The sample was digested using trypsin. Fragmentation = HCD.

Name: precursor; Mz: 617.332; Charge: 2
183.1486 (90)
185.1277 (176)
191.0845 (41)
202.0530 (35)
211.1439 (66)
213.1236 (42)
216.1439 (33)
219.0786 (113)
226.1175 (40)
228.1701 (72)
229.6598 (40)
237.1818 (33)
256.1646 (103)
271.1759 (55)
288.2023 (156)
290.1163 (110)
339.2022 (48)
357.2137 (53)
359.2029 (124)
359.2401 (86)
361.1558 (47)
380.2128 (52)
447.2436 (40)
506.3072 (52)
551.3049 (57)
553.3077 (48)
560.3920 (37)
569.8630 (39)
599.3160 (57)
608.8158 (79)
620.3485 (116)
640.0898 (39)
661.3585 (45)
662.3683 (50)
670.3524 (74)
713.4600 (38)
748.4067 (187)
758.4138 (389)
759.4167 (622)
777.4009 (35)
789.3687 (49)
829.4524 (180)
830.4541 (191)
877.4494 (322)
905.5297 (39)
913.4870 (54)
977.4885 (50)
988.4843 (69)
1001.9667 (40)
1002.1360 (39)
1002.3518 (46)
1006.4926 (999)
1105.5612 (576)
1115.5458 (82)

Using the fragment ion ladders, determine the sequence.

Precursor: m/z 617.332; charge: 2+; neutral mass: 1232.649 Da.

y-ion ladder, read starting at the C-terminus, from H2O plus a proton (19.018):
y2 288.2023: +269.1845 = perhaps L/I + R (order unknown)
y3 359.2401: +71.0378 = A
y4 506.3072: +147.0671 = F
y5 620.3485: +114.0413 = N
y6 748.4067: +128.0582 = Q
y7 877.4494: +129.0427 = E
y8 1006.4926: +129.0432 = E
y9 1105.5612: +99.0686 = V
What remains between the final y ion and the whole peptide (MH+)? 128.10 = K

b ladder, starting at 1.007 for a proton, read from the N-terminus:
b2 228.1701: +227.1628 = perhaps K + V (order unknown)
b3 357.2137: +129.0436 = E

Result: KVEEQNFA<gap 269.1845>, incomplete where a mass is shown.

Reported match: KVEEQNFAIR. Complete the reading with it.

Gap 269.1845 -> IR (269.185)
Calculated mass 1232.651 Da; observed 1232.649 Da.

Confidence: very strong, 99%
Fragment assignments:
211.1439 b2-NH3
228.1701 b2
271.1759 y2-NH3
288.2023 y2
339.2022 b3-H2O
357.2137 b3
359.2401 y3
506.3072 y4
608.8158 p-NH3(2+)
620.3485 y5
748.4067 y6
877.4494 y7
988.4843 y8-H2O
1006.4926 y8
1105.5612 y9
Probable second peptide in the scan: IAAM[+15.9949]APGSSAAIR/2 at m/z 616.33, with b2 185.1277, b3 256.1646, y7 661.3585, y8 758.4138, y9 829.4524